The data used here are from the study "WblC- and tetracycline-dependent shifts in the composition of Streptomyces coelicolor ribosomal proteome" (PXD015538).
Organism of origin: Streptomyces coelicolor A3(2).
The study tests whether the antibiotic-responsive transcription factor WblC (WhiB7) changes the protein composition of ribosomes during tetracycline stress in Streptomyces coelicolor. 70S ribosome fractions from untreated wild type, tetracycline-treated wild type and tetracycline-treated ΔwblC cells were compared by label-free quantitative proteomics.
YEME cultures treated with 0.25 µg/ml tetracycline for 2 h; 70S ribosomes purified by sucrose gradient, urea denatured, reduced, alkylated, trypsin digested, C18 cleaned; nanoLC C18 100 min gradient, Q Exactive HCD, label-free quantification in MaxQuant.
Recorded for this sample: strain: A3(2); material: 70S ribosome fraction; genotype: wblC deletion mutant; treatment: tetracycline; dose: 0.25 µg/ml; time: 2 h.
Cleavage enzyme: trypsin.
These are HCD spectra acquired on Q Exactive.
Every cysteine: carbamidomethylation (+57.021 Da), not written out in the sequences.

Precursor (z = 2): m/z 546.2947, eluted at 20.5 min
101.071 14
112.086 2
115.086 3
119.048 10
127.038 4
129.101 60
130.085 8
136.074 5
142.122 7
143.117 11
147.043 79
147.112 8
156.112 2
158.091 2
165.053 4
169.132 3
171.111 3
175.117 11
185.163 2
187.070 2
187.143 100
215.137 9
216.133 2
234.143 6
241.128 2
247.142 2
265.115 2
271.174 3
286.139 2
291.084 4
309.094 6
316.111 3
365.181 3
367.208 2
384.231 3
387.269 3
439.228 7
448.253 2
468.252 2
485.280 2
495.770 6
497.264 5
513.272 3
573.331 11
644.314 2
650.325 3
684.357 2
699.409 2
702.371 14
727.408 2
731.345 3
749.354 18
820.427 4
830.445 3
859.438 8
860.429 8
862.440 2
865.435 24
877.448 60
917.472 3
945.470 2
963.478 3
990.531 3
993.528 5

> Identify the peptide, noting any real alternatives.
1. TLGGIREMSK (0.99)

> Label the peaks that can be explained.
147.11 y1; 234.14 y2; 365.18 y3; 650.33 y5; 820.43 y7; 877.45 y8; 439.23 y8++; 990.53 y9; 495.77 y9++; 215.14 b2; 727.41 b7; 945.47 b9; 129.10 y1-H2O; 130.09 y1-NH3; 216.13 y2-H2O; 859.44 y8-H2O; 860.43 y8-NH3; 187.14 a2; 699.41 a7; 143.12 internal LG-CO; 171.11 internal LG; 384.23 internal GGIR; 112.09 Imm-R-NH3

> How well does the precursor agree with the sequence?
The expected m/z is 546.2975, making the error -5.2 ppm.